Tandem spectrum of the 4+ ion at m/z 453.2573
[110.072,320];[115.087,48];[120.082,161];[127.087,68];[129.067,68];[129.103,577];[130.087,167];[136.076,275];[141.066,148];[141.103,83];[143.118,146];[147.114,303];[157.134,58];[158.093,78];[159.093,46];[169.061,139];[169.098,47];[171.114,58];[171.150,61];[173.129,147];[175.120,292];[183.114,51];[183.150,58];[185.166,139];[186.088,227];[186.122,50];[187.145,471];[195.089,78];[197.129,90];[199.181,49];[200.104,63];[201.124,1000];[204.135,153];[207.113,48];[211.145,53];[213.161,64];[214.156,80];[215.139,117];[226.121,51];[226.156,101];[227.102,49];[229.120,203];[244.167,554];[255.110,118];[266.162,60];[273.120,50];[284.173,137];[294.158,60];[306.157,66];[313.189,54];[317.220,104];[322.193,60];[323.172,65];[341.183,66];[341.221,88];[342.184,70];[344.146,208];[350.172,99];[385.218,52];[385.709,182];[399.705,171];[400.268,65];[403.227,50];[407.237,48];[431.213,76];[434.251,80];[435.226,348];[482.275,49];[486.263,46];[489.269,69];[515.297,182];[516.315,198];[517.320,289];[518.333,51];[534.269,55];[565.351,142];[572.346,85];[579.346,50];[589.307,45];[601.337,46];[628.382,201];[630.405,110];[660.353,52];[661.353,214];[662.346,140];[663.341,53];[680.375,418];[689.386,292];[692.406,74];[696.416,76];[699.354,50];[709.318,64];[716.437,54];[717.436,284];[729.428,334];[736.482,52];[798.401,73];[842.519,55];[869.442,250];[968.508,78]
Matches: {"GHVHPNGVAVITLDRPK": "75%", "GHVHPNGVAVLTLDRPK": "20%"}
Measured neutral mass: 1809.000 Da
What each peak is (best match): 110.072 is immonium H; 129.103 is y1-H2O; 130.087 is y1-NH3; 147.114 is y1; 195.089 is b2; 226.156 is y2-H2O; 244.167 is y2; 266.162 is a3; 294.158 is b3; 350.172 is b7^2; 399.705 is b8^2; 400.268 is y3; 431.213 is b4; 435.226 is b9^2; 482.275 is internal LDRP; 515.297 is y4; 628.382 is y5; 729.428 is y6; 798.401 is b8; 842.519 is y7; 869.442 is b9; 968.508 is b10

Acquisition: Digestion: trypsin. The fragments were produced by HCD.